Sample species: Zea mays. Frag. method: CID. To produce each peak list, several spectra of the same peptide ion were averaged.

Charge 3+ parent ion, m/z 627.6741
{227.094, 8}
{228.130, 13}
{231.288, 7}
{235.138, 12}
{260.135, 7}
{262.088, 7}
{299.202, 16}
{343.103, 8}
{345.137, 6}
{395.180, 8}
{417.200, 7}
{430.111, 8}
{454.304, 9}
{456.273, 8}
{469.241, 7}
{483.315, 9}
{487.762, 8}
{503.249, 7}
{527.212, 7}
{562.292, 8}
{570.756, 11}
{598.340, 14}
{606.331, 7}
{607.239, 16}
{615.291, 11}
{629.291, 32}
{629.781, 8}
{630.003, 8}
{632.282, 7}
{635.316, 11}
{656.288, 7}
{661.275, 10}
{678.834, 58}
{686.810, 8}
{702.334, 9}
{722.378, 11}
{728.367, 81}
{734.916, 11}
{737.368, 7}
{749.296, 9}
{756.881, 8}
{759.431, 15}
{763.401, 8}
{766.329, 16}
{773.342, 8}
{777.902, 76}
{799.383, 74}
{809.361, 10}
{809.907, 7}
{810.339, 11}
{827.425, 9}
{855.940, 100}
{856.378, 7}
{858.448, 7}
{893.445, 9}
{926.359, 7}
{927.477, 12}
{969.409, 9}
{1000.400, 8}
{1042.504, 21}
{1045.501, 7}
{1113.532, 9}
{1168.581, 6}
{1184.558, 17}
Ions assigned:
615.29	y5
702.33	y6 +S
799.38	y7 +P
927.48	y8 +K
1042.50	y9 +D
1113.53	y10 +A
1184.56	y11 +A
678.83	y13 2+ +TA
728.37	y14 2+ +V
777.90	y15 2+ +V
827.43	y16 2+ +V
855.94	y17 2+ +G
228.13	b3 +AVG
Best hit: AVGVVVTAAADKPSPDEVR (near certain)
Modifications: none
Formula: C81H137N23O28
Theoretical neutral mass: 1880.0003 Da
Matched intensity: 51%
Stretches of unproven order: A1-V2, T7-A8, P15-R19